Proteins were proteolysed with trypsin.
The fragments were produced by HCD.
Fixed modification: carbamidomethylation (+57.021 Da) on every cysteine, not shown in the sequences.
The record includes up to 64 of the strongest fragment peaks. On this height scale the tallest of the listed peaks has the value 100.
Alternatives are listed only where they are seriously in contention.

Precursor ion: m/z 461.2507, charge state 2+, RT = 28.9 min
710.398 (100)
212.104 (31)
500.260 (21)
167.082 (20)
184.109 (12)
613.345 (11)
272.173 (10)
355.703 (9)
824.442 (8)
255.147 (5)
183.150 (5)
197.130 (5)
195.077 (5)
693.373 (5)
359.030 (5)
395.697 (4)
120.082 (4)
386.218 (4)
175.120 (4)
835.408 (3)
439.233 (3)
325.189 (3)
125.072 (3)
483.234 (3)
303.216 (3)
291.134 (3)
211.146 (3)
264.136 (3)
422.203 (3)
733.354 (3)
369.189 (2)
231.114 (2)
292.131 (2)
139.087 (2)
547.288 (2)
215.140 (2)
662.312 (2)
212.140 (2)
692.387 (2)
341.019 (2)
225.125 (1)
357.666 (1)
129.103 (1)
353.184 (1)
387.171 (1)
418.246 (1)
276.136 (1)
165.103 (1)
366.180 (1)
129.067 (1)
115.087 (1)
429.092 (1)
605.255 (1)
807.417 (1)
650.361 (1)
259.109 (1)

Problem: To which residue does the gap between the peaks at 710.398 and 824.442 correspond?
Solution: Gap 114.044: asparagine (N), residue mass 114.043.

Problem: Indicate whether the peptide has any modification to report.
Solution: The answer is no.

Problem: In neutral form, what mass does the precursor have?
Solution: Mass (neutral) 920.487 Da, computed as (m/z − 1.00728) × 2.

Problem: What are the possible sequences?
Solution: PNPLNNPR [0.99]

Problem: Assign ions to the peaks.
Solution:
mz,ion
710.40,y6
212.10,b2
500.26,y4
184.11,a2
613.35,y5
272.17,y2
355.70,y6++
824.44,y7
255.15,y2-NH3
183.15,int PL-CO
195.08,b2-NH3
693.37,y6-NH3
386.22,y3
175.12,y1
439.23,int NPLN
325.19,int NPL
483.23,y4-NH3
211.15,int PL
369.19,y3-NH3
292.13,b3-NH3
807.42,y7-NH3

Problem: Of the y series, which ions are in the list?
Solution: y1, y2, y3, y4, y5, y6 and y7.

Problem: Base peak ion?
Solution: m/z 710.398 is y6: the last 6 residues (PLNNPR), charge 1+.

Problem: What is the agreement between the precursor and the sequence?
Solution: The calculated m/z equals 461.2487; accordingly, the error equals +4.4 ppm.

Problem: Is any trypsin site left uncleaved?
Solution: No, none.